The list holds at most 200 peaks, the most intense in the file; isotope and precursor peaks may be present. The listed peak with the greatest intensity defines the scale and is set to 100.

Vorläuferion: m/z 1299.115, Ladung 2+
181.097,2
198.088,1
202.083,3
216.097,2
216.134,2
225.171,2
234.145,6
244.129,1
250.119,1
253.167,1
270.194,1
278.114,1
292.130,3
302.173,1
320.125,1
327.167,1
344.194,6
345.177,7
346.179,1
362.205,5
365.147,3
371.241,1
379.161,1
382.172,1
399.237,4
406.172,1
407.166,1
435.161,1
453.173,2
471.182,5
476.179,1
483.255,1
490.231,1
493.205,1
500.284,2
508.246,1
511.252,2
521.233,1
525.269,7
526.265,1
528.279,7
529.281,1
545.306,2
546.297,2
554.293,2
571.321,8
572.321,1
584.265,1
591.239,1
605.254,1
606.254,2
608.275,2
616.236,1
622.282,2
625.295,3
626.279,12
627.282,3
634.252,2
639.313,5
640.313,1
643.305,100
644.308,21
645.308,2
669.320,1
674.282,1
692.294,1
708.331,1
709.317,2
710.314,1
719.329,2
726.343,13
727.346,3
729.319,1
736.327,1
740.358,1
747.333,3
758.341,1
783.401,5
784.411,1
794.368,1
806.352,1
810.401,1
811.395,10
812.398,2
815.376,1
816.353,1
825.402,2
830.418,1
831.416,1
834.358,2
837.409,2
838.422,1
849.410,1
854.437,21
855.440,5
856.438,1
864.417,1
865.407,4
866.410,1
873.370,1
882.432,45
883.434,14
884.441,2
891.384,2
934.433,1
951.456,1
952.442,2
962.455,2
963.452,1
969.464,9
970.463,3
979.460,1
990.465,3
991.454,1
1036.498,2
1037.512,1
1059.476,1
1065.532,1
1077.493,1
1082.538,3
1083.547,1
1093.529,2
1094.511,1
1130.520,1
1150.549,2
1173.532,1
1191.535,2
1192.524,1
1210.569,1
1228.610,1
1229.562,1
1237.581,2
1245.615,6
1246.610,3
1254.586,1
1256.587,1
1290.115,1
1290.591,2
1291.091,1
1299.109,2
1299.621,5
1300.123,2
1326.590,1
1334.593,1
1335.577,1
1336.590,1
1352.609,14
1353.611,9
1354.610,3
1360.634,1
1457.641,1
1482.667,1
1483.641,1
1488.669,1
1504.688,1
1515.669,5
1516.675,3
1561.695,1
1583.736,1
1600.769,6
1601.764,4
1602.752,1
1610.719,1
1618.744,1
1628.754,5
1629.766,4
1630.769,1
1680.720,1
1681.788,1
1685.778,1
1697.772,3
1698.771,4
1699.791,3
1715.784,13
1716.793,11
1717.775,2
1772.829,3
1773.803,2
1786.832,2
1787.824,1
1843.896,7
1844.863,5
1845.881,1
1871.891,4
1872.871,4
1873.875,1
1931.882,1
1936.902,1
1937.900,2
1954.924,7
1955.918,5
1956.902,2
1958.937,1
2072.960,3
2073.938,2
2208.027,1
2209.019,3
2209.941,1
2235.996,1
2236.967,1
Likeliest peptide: RLEEDPAAPGGGSDYLSGVSNYQSK
Confidence: 0.99
Alternatives: none
Elemental formula: C110H169N31O42; Share of listed intensity explained: 84%; Cleavages seen: 22 of 24; Observed mass: 2596.215 Da
Interpreted peaks: y2 +SK at 234.15 | y3 +Q at 362.21 | y4 +Y at 525.27 | y5 +N at 639.31 | y6 +S at 726.34 | y7 +V at 825.40 | y9 +SG at 969.46 | y10 +L at 1082.54 | y11 +Y at 1245.62 | y12 +D at 1360.63 | y14 +GS at 1504.69 | y15 +G at 1561.70 | y16 +G at 1618.74 | y18 +AP at 1786.83 | y20 +PA at 1954.92 | b2 +RL at 270.19 | b3 +E at 399.24 | b4 +E at 528.28 | b5 +D at 643.31 | b6 +P at 740.36 | b7 +A at 811.40 | b8 +A at 882.43 | b10 +PG at 1036.50 | b11 +G at 1093.53 | b12 +G at 1150.55 | b13 +S at 1237.58 | b14 +D at 1352.61 | b15 +Y at 1515.67 | b15^2 at 758.34 | b16 +L at 1628.75 | b17 +S at 1715.78 | b18 +G at 1772.83 | b19 +V at 1871.89 | b20 +S at 1958.94 | b21 +N at 2072.96 | b22 +Y at 2236.00 | y2-H2O at 216.13 | y3-H2O at 344.19 | y3-NH3 at 345.18 | y4-NH3 at 508.25 | y5-NH3 at 622.28 | y6-H2O at 708.33 | y6-NH3 at 709.32 | y9-H2O at 951.46 | y9-NH3 at 952.44 | y10-NH3 at 1065.53 | y20-H2O at 1936.90 | y20-NH3 at 1937.90 | b2-NH3 at 253.17 | b4-NH3 at 511.25 | b5-H2O at 625.30 | b5-NH3 at 626.28 | b7-NH3 at 794.37 | b8-H2O at 864.42 | b8-NH3 at 865.41 | b9-NH3 at 962.46 | b14-H2O at 1334.59 | b14-NH3 at 1335.58 | b16-H2O at 1610.72 | b17-H2O at 1697.77 | b17-NH3 at 1698.77 | b23-H2O^2 at 1173.53 | a3 at 371.24 | a4 at 500.28 | a7 at 783.40 | a8 at 854.44 | a16 at 1600.77 | a19 at 1843.90 | a22 at 2208.03 | precursor-H2O^2 at 1290.12 | precursor-NH3^2 at 1290.59 | precursor^2 at 1299.11 | int(QS-H2O) at 198.09 | int(SN) at 202.08 | int(QS) at 216.10 | int(SGV) at 244.13 | int(NY-CO) at 250.12 | int(NY) at 278.11 | int(YQ) at 292.13 | int(SNY) at 365.15 | int(YQS) at 379.16 | int(NYQ) at 406.17 | int(PGGGSD) at 471.18 | int(SNYQ) at 493.21 | y3-NH3 isotope at 346.18 | b4 isotope at 529.28 | b5-NH3 isotope at 627.28 | y5 isotope at 640.31 | b5 isotope at 644.31 | b5 2nd isotope at 645.31 | y6 isotope at 727.35 | a7 isotope at 784.41 | b7 isotope at 812.40 | a8 isotope at 855.44 | a8 2nd isotope at 856.44 | b8-NH3 isotope at 866.41 | b8 isotope at 883.43 | b8 2nd isotope at 884.44 | b9-NH3 isotope at 963.45 | y9 isotope at 970.46 | y10 isotope at 1083.55 | y11 isotope at 1246.61 | precursor-NH3^2 isotope at 1291.09 | precursor^2 isotope at 1299.62 | precursor^2 2nd isotope at 1300.12 | b14-NH3 isotope at 1336.59 | b14 isotope at 1353.61 | b14 2nd isotope at 1354.61 | b15 isotope at 1516.68 | a16 isotope at 1601.76 | b16 isotope at 1629.77 | b16 2nd isotope at 1630.77 | b17 isotope at 1716.79 | y18 isotope at 1787.82 | y20 isotope at 1955.92 | a22 isotope at 2209.02

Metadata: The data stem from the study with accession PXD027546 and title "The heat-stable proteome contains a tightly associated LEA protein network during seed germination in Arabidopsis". Sample species: Arabidopsis thaliana. Recorded for this sample: strain: Col-0; genotype: wild type; extract: heat-stable protein fraction. Peptides were generated by digestion with trypsin. Instrument: Q Exactive HF; fragmentation: HCD.